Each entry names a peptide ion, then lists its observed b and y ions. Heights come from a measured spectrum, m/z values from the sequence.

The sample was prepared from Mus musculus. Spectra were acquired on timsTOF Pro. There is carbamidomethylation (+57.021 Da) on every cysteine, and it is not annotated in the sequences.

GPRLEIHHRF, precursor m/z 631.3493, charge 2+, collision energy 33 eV
Ion at 311.183, int. 100 b3 | Ion at 322.187, int. 45 y2 | Ion at 459.246, int. 34 y3 | Ion at 553.309, int. 74 b5 | Ion at 596.305, int. 36 y4 | Ion at 666.393, int. 48 b6 | Ion at 709.389, int. 36 y5 | Ion at 803.452, int. 32 b7
Ion at 838.432, int. 43 y6 | Ion at 940.511, int. 42 b8 | Ion at 951.516, int. 7 y7

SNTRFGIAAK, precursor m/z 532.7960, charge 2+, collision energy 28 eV
Ion at 459.231, int. 55 b4 | Ion at 459.293, int. 27 y5 | Ion at 606.299, int. 7 b5 | Ion at 606.361, int. 55 y6 | Ion at 663.321, int. 32 b6 | Ion at 762.462, int. 44 y7 | Ion at 776.405, int. 100 b7 | Ion at 847.442, int. 83 b8
Ion at 863.510, int. 49 y8 | Ion at 918.479, int. 49 b9

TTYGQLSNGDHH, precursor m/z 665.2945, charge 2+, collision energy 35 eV
Ion at 423.187, int. 32 b4 | Ion at 465.184, int. 40 y4 | Ion at 551.246, int. 27 b5 | Ion at 579.227, int. 66 y5 | Ion at 664.330, int. 32 b6 | Ion at 666.259, int. 73 y6 | Ion at 779.343, int. 100 y7 | Ion at 865.405, int. 32 b8
Ion at 907.402, int. 24 y8 | Ion at 964.423, int. 57 y9

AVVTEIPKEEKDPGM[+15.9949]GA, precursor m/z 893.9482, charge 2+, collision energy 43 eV
Ion at 371.229, int. 49 b4 | Ion at 448.186, int. 30 y5 | Ion at 500.271, int. 81 b5 | Ion at 563.213, int. 72 y6 | Ion at 613.356, int. 100 b6 | Ion at 949.393, int. 24 y9